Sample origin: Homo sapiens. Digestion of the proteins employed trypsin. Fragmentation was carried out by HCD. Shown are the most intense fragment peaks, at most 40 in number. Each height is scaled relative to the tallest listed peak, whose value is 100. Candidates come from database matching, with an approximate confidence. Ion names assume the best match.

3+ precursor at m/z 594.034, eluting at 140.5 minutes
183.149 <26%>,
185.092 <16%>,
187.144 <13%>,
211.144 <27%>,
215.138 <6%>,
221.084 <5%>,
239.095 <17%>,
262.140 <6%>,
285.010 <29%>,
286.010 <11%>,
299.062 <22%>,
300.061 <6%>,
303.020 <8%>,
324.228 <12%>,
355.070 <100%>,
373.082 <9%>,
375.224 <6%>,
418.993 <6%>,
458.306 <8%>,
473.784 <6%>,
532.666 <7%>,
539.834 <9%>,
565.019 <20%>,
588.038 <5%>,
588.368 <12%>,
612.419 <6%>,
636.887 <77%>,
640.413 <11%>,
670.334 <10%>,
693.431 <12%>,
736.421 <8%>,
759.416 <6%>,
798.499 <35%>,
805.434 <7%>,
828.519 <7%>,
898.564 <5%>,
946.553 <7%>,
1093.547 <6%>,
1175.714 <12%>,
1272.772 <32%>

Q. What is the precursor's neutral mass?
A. First m/z − 1.00728, then × 3: 1779.080 Da.

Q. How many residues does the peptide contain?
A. The peptide is 16 residues long.

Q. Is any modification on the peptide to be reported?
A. Yes, it carries deamidation on N15.

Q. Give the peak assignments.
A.
y2: 262.140
y3: 375.224
y7: 828.519
y9^2: 539.834
y10: 1175.714
y10^2: 588.368
y11: 1272.772
y11^2: 636.887
y12^2: 693.431
y14^2: 798.499
y14^3: 532.666
y15^3: 565.019
b2: 185.092
PIL internal: 324.228

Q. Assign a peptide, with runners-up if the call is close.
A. SPPILPPHLLQVILN[Deamidated]K (very strong)